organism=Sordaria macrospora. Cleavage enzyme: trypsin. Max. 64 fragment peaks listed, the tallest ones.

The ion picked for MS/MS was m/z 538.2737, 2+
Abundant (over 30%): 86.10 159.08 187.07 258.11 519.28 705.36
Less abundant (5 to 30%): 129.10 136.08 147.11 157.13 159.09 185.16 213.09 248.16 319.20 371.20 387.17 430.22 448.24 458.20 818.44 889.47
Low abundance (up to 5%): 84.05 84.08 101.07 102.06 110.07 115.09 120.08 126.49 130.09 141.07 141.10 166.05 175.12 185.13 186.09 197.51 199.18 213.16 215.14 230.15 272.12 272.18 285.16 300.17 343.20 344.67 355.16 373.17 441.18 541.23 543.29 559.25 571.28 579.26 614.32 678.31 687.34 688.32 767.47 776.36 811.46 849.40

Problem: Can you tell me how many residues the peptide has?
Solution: It has 10 residues.

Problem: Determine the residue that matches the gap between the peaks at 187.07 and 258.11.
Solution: A residue mass of 71.04, that of alanine (A), matches the observed gap of 71.04.

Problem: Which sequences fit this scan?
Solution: DAAIWAEATK
Match probability: 0.99

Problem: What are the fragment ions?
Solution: 147.11 is y1 +K, 248.16 is y2 +T, 319.20 is y3 +A, 448.24 is y4 +E, 519.28 is y5 +A, 705.36 is y6 +W, 818.44 is y7 +I, 889.47 is y8 +A, 187.07 is b2 +DA, 258.11 is b3 +A, 129.10 is y1-H2O, 130.09 is y1-NH3, 230.15 is y2-H2O, 687.34 is y6-H2O, 688.32 is y6-NH3, 344.67 is y6-NH3 2+, 159.08 is a2, 157.13 is int(AI-CO), 185.13 is int(AI), 272.12 is int(AEA), 272.18 is int(IW-CO), 300.17 is int(IW), 373.17 is int(AEAT), 387.17 is int(WAE), 458.20 is int(WAEA), 84.05 is E-H2O immonium, 84.08 is K-NH3 immonium, 86.10 is L/I immonium, 102.06 is E immonium, 159.09 is W immonium

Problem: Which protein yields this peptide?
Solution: Vacuolar protein sorting-associated protein 54 C-terminal domain-containing protein (SMACR_03240, A0A8S8ZY22), residues 764 to 773.

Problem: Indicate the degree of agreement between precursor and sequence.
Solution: The error is -1.6 ppm, given a calculated m/z of 538.2746.